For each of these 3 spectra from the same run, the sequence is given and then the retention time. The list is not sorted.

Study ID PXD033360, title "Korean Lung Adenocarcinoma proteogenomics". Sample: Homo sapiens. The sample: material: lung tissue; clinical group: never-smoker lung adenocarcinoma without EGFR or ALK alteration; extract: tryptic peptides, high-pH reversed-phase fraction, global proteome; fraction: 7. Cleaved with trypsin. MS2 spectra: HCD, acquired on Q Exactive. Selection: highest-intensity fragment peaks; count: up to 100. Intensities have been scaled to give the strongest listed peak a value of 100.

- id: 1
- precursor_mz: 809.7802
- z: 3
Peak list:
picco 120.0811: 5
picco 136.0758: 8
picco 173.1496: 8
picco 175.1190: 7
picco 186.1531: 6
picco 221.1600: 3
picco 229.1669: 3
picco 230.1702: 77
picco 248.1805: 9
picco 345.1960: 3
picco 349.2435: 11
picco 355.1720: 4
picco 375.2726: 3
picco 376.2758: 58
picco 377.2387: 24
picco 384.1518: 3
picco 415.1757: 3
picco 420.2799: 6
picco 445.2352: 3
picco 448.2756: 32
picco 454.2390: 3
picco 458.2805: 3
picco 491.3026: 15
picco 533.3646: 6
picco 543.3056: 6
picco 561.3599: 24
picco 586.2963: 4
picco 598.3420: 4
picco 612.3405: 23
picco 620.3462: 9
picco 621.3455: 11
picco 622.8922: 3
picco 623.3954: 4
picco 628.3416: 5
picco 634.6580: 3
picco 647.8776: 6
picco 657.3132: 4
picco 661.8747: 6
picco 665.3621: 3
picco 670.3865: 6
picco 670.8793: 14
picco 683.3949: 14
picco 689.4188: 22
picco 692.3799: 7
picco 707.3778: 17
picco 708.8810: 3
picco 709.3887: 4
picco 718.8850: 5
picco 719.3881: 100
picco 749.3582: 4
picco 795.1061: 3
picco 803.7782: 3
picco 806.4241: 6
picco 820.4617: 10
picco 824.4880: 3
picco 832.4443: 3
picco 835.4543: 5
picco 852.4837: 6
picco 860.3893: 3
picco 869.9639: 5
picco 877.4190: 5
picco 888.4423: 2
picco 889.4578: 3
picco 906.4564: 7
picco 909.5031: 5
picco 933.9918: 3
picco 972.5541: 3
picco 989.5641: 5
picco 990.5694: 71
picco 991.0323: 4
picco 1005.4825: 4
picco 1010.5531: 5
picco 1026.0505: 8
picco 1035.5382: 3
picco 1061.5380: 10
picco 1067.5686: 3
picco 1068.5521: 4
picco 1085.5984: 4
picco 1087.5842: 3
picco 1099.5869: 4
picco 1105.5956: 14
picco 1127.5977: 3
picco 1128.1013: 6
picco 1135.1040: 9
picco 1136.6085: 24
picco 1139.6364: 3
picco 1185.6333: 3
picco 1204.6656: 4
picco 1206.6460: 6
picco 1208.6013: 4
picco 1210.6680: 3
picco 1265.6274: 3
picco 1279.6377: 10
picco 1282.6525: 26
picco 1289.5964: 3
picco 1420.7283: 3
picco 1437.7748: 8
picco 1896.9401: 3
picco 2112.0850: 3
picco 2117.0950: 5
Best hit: (tmt)-FAIQYGTGRVDGILSEDK(tmt)
Confidence in the match: 99%
Annotated peaks:
719.3881 → b11 2+
230.1702 → tag ion
990.5694 → y7
376.2758 → y1
448.2756 → b2
377.2387 → b1
561.3599 → b3
612.3405 → b9 2+
689.4188 → b4
707.3778 → y4
491.3026 → y2
1105.5956 → y8
349.2435 → a1
820.4617 → y5
620.3462 → y3
1026.0505 → y17 2+
1437.7748 → b11
136.0758 → imm(Y)
661.8747 → b10 2+
1206.6460 → b9-NH3
420.2799 → a2
533.3646 → a3
852.4837 → b5
835.4543 → b5-NH3
120.0811 → imm(F)
1010.5531 → b7
909.5031 → b6
869.9639 → y14 2+
1204.6656 → y9
972.5541 → y7-H2O
1087.5842 → y8-H2O
803.7782 → precursor-H2O 3+
824.4880 → a5
1067.5686 → b8
933.9918 → y15 2+
Recorded at 153.1 min

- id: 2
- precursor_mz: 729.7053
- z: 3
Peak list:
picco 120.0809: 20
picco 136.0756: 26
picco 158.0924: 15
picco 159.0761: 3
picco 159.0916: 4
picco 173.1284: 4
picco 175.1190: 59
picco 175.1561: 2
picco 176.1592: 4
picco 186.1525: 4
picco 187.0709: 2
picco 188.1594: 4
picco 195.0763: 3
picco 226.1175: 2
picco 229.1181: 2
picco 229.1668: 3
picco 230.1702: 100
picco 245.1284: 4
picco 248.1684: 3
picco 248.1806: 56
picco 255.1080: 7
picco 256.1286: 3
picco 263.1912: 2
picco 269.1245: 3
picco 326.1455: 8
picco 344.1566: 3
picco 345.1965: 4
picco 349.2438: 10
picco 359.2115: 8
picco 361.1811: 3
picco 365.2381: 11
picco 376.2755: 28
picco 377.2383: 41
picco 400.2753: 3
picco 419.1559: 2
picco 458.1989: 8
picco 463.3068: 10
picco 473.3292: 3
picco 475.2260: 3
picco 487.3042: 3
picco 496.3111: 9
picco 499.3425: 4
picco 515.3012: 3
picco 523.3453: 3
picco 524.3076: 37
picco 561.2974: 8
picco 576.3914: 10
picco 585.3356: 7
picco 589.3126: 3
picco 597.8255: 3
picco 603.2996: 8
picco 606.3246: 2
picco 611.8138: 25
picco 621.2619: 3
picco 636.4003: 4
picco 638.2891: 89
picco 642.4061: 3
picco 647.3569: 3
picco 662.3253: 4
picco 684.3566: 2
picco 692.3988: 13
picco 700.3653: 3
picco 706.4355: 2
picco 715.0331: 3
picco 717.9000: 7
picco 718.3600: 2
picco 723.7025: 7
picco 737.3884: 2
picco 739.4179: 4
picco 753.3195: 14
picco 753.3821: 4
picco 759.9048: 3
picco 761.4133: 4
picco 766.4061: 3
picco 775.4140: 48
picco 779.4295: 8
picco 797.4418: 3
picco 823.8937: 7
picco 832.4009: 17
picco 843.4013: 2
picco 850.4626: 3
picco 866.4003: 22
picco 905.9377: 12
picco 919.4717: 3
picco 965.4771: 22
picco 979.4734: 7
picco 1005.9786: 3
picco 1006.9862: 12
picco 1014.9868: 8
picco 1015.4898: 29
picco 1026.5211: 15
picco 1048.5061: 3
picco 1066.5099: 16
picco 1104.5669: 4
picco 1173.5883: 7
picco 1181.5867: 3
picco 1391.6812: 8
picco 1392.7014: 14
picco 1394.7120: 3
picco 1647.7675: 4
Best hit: (tmt)-FFPASADRTVIDYNGER
Confidence in the match: 99%
Annotated peaks:
230.1702 → tag ion
638.2891 → y5
175.1190 → y1
775.4140 → b12 2+
377.2383 → b1
524.3076 → b2
136.0756 → imm(Y)
611.8138 → b9 2+
965.4771 → b7
866.4003 → y7
120.0809 → imm(F)
832.4009 → y15 2+
1066.5099 → y9
158.0924 → y1-NH3
753.3195 → y6
692.3988 → b4
1006.9862 → b16 2+
905.9377 → y16 2+
349.2438 → a1
496.3111 → a2
561.2974 → b8 2+
779.4295 → b5
458.1989 → y4-NH3
717.9000 → b11 2+
823.8937 → y15-NH3 2+
723.7025 → precursor-H2O 3+
245.1284 → int. FP
1104.5669 → b8-NH3
761.4133 → b5-H2O
159.0761 → int. AS
475.2260 → y4
850.4626 → b6
344.1566 → y3-NH3
361.1811 → y3
621.2619 → y5-NH3
766.4061 → b12-H2O 2+
256.1286 → int. PAS
1048.5061 → y9-H2O
229.1181 → int. ID
187.0709 → int. AD
Recorded at 145.9 min

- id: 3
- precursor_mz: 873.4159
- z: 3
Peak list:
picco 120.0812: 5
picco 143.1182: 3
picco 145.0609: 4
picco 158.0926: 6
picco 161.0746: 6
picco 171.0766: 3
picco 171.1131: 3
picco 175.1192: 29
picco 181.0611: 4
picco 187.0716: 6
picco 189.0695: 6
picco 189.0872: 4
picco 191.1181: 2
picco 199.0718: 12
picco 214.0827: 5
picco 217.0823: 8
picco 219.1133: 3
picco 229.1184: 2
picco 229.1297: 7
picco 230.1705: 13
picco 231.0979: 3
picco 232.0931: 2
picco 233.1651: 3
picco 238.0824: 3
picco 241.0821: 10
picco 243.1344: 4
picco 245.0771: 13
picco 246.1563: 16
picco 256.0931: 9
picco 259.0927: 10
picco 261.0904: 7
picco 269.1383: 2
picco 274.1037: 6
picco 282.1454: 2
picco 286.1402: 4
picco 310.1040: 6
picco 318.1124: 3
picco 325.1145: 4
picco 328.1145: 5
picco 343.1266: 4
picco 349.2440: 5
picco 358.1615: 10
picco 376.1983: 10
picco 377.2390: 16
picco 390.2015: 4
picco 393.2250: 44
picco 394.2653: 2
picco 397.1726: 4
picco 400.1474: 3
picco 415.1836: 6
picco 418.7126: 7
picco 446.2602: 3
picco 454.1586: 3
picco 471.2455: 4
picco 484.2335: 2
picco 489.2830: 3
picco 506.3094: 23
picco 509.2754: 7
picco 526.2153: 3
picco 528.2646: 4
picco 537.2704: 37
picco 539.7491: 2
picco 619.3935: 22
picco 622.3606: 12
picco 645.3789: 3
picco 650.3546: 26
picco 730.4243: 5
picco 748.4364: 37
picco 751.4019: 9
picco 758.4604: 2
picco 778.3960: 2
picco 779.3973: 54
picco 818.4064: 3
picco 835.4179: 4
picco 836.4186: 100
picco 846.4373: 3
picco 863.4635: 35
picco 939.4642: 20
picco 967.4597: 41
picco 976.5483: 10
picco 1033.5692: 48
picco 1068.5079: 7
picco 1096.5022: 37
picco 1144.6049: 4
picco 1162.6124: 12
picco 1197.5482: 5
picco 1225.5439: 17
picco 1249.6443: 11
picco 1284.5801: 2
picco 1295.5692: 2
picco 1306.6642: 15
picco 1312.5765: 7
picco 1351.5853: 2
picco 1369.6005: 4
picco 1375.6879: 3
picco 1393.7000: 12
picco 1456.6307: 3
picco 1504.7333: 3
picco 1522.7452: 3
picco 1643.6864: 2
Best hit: (tmt)-FC(cam)LEGMEESGSEGLDELIFAR
Confidence in the match: 99%
Annotated peaks:
836.4186 → b5
779.3973 → b4
1033.5692 → y9
393.2250 → y3
967.4597 → b6
748.4364 → y6
1096.5022 → b7
537.2704 → b2
863.4635 → y7
175.1192 → y1
650.3546 → b3
506.3094 → y4
619.3935 → y5
939.4642 → a6
1225.5439 → b8
377.2390 → b1
246.1563 → y2
1306.6642 → y12
230.1705 → tag ion
245.0771 → int. DE
1393.7000 → y13
1162.6124 → y10
622.3606 → a3
199.0718 → int. ES-H2O
1249.6443 → y11
976.5483 → y8
358.1615 → int. LDE
241.0821 → int. EE-H2O
259.0927 → int. EE
376.1983 → y3-NH3
751.4019 → a4
256.0931 → int. ESG-H2O
217.0823 → int. ES
509.2754 → a2
1068.5079 → a7
1312.5765 → b9
229.1297 → y2-NH3
261.0904 → int. ME
274.1037 → int. ESG
189.0695 → int. GM
187.0716 → int. EG
158.0926 → y1-NH3
415.1836 → int. EGLD
161.0746 → int. GM-CO
730.4243 → y6-H2O
120.0812 → imm(F)
349.2440 → a1
214.0827 → int. SGS-H2O
1197.5482 → a8
1144.6049 → y10-H2O
145.0609 → int. SG
243.1344 → int. LE
189.0872 → int. ES-CO
1369.6005 → b10
286.1402 → int. GLD
471.2455 → int. LDEL
219.1133 → int. FA
1522.7452 → y14
818.4064 → b5-H2O
318.1124 → int. EGM
171.1131 → int. GL
1456.6307 → b11
143.1182 → int. GL-CO
489.2830 → y4-NH3
1375.6879 → y13-H2O
1504.7333 → y14-H2O
231.0979 → int. EE-CO
846.4373 → y7-NH3
191.1181 → int. FA-CO
229.1184 → int. LD
232.0931 → int. SGS
1351.5853 → b10-H2O
1284.5801 → a9
Recorded at 179.5 min